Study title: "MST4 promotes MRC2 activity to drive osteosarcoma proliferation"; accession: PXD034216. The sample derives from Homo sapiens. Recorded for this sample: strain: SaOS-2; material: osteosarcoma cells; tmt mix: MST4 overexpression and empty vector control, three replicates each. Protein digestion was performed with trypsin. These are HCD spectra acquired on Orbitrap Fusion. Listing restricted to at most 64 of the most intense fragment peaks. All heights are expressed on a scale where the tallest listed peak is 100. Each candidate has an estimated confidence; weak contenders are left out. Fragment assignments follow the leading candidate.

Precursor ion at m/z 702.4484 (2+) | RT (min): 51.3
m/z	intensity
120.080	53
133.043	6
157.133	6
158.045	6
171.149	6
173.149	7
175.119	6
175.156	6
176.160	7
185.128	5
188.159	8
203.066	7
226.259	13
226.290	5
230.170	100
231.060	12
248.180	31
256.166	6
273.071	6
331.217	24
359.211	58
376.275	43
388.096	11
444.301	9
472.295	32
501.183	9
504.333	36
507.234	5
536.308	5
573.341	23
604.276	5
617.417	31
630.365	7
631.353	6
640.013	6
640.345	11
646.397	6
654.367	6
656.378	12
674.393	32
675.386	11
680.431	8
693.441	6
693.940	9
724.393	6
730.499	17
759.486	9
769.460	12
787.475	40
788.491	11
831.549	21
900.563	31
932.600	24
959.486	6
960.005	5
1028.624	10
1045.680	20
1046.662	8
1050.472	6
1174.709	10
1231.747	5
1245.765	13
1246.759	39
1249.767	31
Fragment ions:
230.170  cleaved tag
331.217  a1
359.211  b1
376.275  y1
444.301  a2
472.295  b2
504.333  y2
573.341  b3
617.417  y3
646.397  a4
656.378  b4-H2O
674.393  b4
693.441  prec-H2O^2
693.940  prec-NH3^2
730.499  y4
769.460  b5-H2O
787.475  b5
831.549  y5
900.563  b6
932.600  y6
1028.624  b7
1045.680  y7
Match: (tmt)-ELTTLLQK(tmt)
Match probability: 0.99
Chemical formula: C58[13C]8H116N12[15N]2O18
Precursor error: +1.5 ppm
Intensity explained: 58%
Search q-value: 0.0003
Protein match: SUN domain-containing protein 1 (SUN1, O94901)
Residues: 385-392
Protein's organism: Homo sapiens